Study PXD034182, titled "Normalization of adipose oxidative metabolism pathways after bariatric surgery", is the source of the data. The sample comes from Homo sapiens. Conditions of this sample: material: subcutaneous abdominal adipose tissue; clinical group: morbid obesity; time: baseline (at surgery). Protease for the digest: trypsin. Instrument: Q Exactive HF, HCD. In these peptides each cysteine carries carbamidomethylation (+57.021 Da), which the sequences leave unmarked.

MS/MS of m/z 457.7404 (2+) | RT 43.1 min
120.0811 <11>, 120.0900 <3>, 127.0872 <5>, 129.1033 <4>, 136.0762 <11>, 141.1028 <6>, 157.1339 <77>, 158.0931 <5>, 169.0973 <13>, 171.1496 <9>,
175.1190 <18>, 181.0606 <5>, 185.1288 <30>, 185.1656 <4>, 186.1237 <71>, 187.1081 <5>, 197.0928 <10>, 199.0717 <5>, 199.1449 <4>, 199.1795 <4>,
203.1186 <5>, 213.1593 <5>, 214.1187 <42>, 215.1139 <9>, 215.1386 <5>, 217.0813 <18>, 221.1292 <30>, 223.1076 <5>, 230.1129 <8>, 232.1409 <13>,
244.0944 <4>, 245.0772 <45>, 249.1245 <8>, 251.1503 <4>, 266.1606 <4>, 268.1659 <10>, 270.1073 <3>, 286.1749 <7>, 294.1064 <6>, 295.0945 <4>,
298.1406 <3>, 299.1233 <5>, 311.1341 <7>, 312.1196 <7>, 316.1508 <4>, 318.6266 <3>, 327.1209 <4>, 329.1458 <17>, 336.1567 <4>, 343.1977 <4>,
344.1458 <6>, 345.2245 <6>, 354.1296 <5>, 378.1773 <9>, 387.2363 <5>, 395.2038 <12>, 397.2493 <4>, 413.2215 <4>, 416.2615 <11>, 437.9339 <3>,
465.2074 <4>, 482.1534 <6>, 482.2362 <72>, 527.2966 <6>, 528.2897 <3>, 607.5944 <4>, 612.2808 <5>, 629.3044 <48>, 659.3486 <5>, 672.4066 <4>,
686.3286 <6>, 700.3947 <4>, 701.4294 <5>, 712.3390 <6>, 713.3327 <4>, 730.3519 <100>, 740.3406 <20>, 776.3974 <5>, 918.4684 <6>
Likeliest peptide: ALTFSYGR
Certainty: 99%
Mods: none
Elemental formula: C42H63N11O12
Monoisotopic mass: 913.4658 Da
Matched intensity: 51%
Backbone bonds with an ion: 6 of 7
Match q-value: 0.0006
Neutral mass: 913.466 Da
Order not fixed by the main ion series: A1-L2
Peak labels: y(1) (175.1190), y(2) (232.1409), y(3) (395.2038), y(4) (482.2362), y(5) (629.3044), y(6) (730.3519), b(2) (185.1288), b(3) (286.1749), y(1)-NH3 (158.0931), y(2)-NH3 (215.1139), y(3)-NH3 (378.1773), y(4)-NH3 (465.2074), y(5)-NH3 (612.2808), y(6)-H2O (712.3390), y(6)-NH3 (713.3327), b(3)-H2O (268.1659), a(2) (157.1339), internal-LT (215.1386), internal-TF-CO (221.1292), internal-TF (249.1245), internal-TFS (336.1567), immonium F (120.0811), immonium Y (136.0762)